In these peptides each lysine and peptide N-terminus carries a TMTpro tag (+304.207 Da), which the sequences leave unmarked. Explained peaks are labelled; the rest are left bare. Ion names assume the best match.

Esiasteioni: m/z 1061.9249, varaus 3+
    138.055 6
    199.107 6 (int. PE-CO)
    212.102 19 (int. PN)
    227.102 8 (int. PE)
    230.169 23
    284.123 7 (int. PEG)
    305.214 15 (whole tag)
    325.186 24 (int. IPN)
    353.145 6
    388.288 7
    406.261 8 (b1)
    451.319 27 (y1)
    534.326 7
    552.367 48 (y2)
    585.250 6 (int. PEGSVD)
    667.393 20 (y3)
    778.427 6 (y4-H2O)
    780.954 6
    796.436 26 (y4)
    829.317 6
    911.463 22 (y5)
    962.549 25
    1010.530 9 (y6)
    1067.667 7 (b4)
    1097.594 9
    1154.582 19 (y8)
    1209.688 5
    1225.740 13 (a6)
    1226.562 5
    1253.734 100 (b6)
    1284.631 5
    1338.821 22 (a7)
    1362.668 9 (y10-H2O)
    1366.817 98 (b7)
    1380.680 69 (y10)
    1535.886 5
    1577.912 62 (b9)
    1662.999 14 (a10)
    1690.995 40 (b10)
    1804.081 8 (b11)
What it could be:
1) TQTKGEIPNLLPEGSVDEDTK, 99%
Modifications: only the fixed ones; Molecular formula: C120[13C]21H234N28[15N]6O47; Monoisotopic mass: 3182.7492 Da; Intensity explained: 86%; Bonds covered: 14 of 20; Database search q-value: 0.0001; From protein: Plasminogen activator inhibitor 2, macrophage (Serpinb2, P12388); Residues: 175-195; Protein's organism: Mus musculus

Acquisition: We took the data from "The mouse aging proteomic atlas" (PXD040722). Species: Mus musculus. Peptides were generated by digestion with trypsin. MS instrument: Orbitrap Fusion Lumos.